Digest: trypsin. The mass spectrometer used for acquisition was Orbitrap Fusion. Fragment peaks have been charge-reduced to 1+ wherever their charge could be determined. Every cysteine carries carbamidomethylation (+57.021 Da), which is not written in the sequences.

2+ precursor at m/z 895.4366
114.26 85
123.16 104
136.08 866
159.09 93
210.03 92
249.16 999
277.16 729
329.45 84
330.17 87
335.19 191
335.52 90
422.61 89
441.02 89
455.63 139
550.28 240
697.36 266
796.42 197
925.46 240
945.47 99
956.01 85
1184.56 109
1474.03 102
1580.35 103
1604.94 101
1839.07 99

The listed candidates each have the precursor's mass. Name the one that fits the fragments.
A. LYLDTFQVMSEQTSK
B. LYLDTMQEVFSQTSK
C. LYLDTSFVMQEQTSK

B

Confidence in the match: confident, 99%
Matched peaks:
136.08,immonium Y
249.16,a2
277.16,b2
330.17,internal LDT
335.19,y3
550.28,y5
697.36,y6
796.42,y7
925.46,y8
1184.56,y10